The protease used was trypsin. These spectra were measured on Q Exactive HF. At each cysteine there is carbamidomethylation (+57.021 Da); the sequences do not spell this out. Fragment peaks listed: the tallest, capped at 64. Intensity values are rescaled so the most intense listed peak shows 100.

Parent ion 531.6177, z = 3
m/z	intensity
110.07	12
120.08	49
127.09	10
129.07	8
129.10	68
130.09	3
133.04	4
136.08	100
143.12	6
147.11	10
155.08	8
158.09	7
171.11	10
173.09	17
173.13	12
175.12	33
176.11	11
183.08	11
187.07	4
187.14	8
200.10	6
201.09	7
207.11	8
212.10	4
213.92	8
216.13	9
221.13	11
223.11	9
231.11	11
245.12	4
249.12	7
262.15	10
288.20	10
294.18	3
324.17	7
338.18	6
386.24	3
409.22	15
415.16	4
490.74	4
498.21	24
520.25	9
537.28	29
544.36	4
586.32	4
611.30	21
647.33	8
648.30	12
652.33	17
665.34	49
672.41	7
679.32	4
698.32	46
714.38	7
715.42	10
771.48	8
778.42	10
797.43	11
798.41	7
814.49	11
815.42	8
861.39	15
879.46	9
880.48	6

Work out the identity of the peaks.
y(1) (175.12) | y(2) (262.15) | y(3) (409.22) | y(4) (537.28) | y(5) (665.34) | y(6) (778.42) | y(7) (879.46) | b(2) (216.13) | b(4) (386.24) | b(6) (586.32) | b(7) (714.38) | b(8) (815.42) | y(1)-NH3 (158.09) | y(2)-NH3 (245.12) | y(4)-NH3 (520.25) | y(5)-H2O (647.33) | y(5)-NH3 (648.30) | y(5)-H2O 2+ (324.17) | b(8)-NH3 (798.41) | immonium F (120.08)

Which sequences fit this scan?
SKLGEAQTLQQFSR
P(correct): 99%